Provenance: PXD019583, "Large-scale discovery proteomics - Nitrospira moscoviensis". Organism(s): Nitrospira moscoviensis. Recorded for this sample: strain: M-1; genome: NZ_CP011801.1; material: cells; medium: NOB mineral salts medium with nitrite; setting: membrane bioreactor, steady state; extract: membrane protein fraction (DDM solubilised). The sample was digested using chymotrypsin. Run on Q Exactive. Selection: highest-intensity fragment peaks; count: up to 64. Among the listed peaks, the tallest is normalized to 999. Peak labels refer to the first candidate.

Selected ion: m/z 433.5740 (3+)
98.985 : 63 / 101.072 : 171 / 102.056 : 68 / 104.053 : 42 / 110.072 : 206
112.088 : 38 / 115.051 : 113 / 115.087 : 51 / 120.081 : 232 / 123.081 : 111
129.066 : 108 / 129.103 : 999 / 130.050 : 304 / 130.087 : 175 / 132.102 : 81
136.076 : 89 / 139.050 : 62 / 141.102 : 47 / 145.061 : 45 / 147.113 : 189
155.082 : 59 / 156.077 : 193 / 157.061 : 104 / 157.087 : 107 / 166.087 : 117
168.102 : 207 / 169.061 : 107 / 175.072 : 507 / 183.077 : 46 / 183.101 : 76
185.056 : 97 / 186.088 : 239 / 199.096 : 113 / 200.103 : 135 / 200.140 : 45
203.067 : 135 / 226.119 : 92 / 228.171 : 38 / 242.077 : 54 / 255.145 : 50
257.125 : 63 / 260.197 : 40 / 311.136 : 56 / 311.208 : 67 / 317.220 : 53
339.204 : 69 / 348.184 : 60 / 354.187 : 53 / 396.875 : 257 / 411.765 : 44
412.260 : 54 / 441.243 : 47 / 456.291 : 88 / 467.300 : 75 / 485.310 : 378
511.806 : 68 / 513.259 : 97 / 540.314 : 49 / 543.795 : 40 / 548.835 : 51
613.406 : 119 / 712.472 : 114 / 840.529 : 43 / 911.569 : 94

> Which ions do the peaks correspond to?
147.113 (y1 +K), 260.197 (y2 +L), 317.220 (y3 +G), 485.310 (y5 +PA), 613.406 (y6 +K), 712.472 (y7 +V), 840.529 (y8 +Q), 911.569 (y9 +A), 456.291 (y9^2), 548.835 (y11^2 +GQ), 203.067 (b2 +DS), 129.103 (y1-H2O), 130.087 (y1-NH3), 412.260 (y8-NH3^2), 511.806 (y10-NH3^2), 540.314 (y11-NH3^2), 185.056 (b2-H2O), 242.077 (b3-H2O), 175.072 (a2), 226.119 (internal-PAG), 257.125 (internal-GQA), 339.204 (internal-PAGL), 101.072 (imm. Q)

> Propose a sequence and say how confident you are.
DSGQAQVKPAGLK
Match confidence: 99%

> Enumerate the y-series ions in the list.
y1, y2, y3, y5, y6, y7, y8, y9 and y11.

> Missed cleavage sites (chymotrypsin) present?
Cleavage did not occur after L12; the total is 1.

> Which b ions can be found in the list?
b2.

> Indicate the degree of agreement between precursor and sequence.
+0.9 ppm, based on a calculated m/z of 433.5736.